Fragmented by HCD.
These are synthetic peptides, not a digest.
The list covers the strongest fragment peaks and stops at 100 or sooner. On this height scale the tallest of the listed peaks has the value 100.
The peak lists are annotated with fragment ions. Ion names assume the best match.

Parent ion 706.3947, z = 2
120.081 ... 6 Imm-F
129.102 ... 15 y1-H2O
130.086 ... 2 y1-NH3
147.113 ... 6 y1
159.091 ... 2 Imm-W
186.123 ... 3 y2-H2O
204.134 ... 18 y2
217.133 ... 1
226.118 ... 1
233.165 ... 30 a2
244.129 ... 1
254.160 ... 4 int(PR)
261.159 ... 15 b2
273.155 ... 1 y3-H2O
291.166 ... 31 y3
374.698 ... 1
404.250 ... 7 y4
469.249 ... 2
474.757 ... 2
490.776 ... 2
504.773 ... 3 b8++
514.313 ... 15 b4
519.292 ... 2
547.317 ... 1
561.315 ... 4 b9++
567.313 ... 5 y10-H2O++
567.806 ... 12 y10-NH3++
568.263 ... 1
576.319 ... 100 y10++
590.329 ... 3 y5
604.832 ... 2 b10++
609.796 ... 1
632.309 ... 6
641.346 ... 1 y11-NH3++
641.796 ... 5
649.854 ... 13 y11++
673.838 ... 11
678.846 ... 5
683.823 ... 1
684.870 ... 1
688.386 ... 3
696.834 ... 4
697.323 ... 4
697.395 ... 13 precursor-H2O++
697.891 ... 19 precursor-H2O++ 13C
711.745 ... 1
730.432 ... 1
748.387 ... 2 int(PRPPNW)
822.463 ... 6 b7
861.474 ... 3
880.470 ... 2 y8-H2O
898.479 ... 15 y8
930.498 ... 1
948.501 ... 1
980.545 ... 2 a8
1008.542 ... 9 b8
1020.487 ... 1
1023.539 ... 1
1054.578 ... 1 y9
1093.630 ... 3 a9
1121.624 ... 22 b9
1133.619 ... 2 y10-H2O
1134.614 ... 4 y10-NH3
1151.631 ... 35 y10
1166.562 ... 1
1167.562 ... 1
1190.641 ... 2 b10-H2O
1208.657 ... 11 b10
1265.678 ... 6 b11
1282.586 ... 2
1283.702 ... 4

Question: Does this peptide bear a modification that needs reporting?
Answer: Nope.

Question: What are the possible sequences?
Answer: LFPRPPNWLSGK
Confidence in the match: near certain, 99%

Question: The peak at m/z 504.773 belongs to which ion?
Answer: Peak m/z 504.773 -> b8++: the first 8 residues (LFPRPPNW), charge 2+.

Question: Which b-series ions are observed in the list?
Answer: b2, b4, b7, b8, b9, b10 and b11.

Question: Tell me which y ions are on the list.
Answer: y1, y2, y3, y4, y5, y8, y9, y10 and y11.